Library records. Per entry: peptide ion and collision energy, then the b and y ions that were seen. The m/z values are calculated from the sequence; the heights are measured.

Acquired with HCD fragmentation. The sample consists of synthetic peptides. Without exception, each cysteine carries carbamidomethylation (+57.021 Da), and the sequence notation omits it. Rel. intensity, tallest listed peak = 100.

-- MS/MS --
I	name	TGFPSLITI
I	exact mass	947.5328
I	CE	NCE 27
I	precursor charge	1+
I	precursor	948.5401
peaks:
716.398 [100] "b7"
603.314 [96] "b6"
643.403 [91] "y6"
817.445 [21] "b8"
306.145 [14] "b3"
790.471 [14] "y7"
490.230 [10] "b5"
403.198 [8] "b4"
233.150 [5] "y2"
346.234 [2] "y3"
459.318 [2] "y4"

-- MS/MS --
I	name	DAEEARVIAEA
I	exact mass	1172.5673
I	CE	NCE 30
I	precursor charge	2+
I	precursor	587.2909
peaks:
955.484 [100] "b9"
884.447 [79] "b8"
187.071 [55] "b2"
771.363 [55] "b7"
858.468 [42] "y8"
729.425 [26] "y7"
987.511 [26] "y9"
290.135 [23] "y3"
316.114 [23] "b3"
219.098 [21] "y2"
1084.527 [19] "b10"
658.388 [15] "y6"
672.295 [15] "b6"
386.185 [9] "b7++"
442.727 [8] "b8++"
445.157 [8] "b4"
336.651 [6] "b6++"
478.246 [6] "b9++"
403.219 [4] "y4"

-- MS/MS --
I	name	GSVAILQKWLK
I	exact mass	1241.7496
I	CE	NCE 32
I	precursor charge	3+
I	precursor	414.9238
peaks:
815.514 [100] "y6"
260.197 [91] "y2"
147.113 [65] "y1"
500.321 [63] "y8++"
702.430 [50] "y5"
446.276 [45] "y3"
574.371 [41] "y4"
408.261 [40] "y6++"
145.061 [31] "b2"
464.803 [27] "y7++"
928.598 [14] "y7"
549.855 [10] "y9++"
999.635 [9] "y8"
244.129 [4] "b3"
351.719 [3] "y5++"

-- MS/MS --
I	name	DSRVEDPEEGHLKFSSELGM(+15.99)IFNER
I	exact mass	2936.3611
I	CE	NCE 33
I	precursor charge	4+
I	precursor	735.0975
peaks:
565.273 [100] "y4"
702.305 [95] "b6"
678.357 [69] "y5"
882.414 [37] "y7"
175.119 [26] "y1"
418.204 [26] "y3"
587.278 [22] "b5"
626.265 [22] "b11++"
971.943 [19] "b17++"
825.392 [16] "y6"
682.807 [10] "b12++"
928.401 [10] "b8"
746.855 [9] "b13++"
820.389 [9] "b14++"
995.498 [8] "y8"
413.200 [7] "y6++"
685.992 [6] "b18+++"
704.999 [6] "b19+++"
1028.484 [6] "b18++"
1056.995 [6] "b19++"
1114.465 [6] "b10"
304.162 [5] "y2"
339.682 [4] "y5++"
359.167 [4] "b3"
498.253 [4] "y8++"
863.905 [4] "b15++"
1251.524 [4] "b11"
283.140 [3] "y4++"
441.711 [3] "y7++"
458.236 [3] "b4"
648.297 [3] "b17+++"
670.663 [3] "y17+++"
754.011 [3] "b20+++"
799.358 [3] "b7"
912.459 [3] "y15++"
1130.513 [3] "b20++"
1364.608 [3] "b12"
203.066 [2] "b2"
351.656 [2] "b6++"
400.183 [2] "b7++"
576.273 [2] "b15+++"
787.388 [2] "y13++"

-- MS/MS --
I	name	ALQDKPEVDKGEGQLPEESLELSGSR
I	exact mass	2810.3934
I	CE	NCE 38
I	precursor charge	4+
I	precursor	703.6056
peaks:
648.331 [100] "y6"
519.289 [82] "y5"
406.204 [77] "y4"
848.447 [33] "y8"
319.172 [31] "y3"
175.119 [26] "y1"
977.490 [25] "y9"
761.415 [23] "y7"
185.128 [20] "b2"
428.214 [18] "b4"
1203.585 [18] "y11"
996.500 [16] "b9"
313.187 [15] "b3"
1106.532 [15] "y10"
804.915 [13] "b15++"
782.404 [11] "b7"
748.373 [10] "b14++"
881.473 [9] "b8"
569.297 [8] "b16+++"
262.151 [7] "y2"
556.309 [5] "b5"
591.312 [5] "b11++"
684.344 [5] "b13++"
1124.595 [5] "b10"
1310.659 [5] "b12"
1608.823 [5] "b15"
602.296 [4] "y11++"
655.833 [4] "b12++"
917.963 [4] "b17++"
1181.616 [4] "b11"
562.801 [3] "b10++"
612.311 [3] "b17+++"
653.362 [3] "b6"
982.484 [3] "b18++"
203.606 [2] "y4++"
795.403 [2] "y22+++"